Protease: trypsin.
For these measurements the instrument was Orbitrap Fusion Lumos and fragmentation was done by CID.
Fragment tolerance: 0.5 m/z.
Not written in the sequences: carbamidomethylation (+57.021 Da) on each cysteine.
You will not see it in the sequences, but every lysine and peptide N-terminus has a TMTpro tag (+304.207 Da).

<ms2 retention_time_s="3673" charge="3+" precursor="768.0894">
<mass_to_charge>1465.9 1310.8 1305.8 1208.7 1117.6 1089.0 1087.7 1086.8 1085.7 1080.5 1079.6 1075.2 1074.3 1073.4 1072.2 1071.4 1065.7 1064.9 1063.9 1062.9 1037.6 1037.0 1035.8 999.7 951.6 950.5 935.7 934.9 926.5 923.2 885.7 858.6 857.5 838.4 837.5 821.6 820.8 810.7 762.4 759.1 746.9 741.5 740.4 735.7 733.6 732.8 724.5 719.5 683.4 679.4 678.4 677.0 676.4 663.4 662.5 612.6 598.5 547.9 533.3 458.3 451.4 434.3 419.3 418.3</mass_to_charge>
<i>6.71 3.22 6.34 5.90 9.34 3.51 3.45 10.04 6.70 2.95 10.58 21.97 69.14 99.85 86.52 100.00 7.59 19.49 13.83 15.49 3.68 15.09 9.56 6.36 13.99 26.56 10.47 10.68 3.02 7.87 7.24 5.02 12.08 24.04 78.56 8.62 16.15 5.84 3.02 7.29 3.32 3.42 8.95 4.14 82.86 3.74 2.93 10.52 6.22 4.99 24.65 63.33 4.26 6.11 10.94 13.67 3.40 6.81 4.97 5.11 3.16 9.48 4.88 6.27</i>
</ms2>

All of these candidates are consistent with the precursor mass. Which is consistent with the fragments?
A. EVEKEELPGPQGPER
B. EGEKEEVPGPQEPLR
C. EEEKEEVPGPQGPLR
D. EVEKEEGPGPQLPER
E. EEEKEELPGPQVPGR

EVEKEELPGPQGPER (A). Series b and y, matched ions: 24 for A, 4 for B, 6 for C, 15 for D and 4 for E.

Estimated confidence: 99%
Fragment assignments:
ion	m/z
b7++	733.6
y8	837.5
b6++	677.0
y9	950.5
y8 M+1	838.4
b14++	1064.9
y12++	820.8
b5++	612.6
b3	662.5
y14++	934.9
y10	1079.6
b1	434.3
y7	740.4
b11++	923.2
y13++	885.7
b7	1465.9
y6	683.4
b3 M+1	663.4
y11	1208.7
b9++	810.7
y4	458.3
b2	533.3
y7 M+1	741.5
y10 M+1	1080.5
b7-H2O++	724.5